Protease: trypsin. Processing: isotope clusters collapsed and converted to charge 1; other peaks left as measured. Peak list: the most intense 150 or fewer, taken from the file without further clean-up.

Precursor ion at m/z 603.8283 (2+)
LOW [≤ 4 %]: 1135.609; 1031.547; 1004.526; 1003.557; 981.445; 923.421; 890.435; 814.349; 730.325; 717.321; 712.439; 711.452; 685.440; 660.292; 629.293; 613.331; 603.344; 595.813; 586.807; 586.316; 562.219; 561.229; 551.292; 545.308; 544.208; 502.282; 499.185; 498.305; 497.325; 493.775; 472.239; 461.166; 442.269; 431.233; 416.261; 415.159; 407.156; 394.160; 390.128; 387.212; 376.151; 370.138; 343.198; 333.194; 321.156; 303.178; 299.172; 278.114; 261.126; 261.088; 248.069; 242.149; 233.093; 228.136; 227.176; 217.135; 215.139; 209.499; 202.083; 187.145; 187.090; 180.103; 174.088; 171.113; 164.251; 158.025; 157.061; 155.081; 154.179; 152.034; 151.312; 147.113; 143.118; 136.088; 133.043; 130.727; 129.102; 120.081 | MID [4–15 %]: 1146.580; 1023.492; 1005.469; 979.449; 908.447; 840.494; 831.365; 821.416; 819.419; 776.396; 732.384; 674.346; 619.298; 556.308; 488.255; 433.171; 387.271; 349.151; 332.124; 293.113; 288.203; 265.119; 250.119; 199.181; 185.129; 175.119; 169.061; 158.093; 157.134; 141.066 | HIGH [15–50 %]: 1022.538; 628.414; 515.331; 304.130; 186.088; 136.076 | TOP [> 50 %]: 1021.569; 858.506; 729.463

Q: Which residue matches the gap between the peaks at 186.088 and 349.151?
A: The observed gap, 163.063, agrees with the residue mass of tyrosine (Y), 163.063.

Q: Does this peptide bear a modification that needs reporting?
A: None.

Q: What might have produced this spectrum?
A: ANYETIQVIR
Estimated probability: 99%

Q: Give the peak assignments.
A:
729.463,y6
858.506,y7
1021.569,y8
186.088,b2
515.331,y4
628.414,y5
136.076,imm. Y
175.119,y1
840.494,y7-H2O
169.061,b2-NH3
387.271,y3
349.151,b3
293.113,internal YE
265.119,internal YE-CO
288.203,y2
250.119,internal NY-CO
158.093,a2
332.124,b3-NH3
502.282,y8-H2O++
562.219,b5-NH3
394.160,internal YET
461.166,b4-NH3
278.114,internal NY
343.198,internal TIQ
376.151,internal YET-H2O
1003.557,y8-H2O
498.305,y4-NH3
187.090,b2 M+1
711.452,y6-H2O
712.439,y6-NH3
1135.609,y9
561.229,b5-H2O
321.156,a3
215.139,internal TI
187.145,internal TI-CO
407.156,internal NYE
472.239,internal ETIQ
242.149,internal IQ
228.136,internal QV
442.269,internal TIQV

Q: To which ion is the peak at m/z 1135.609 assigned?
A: m/z 1135.609: y9, the last 9 residues (NYETIQVIR), charge 1+.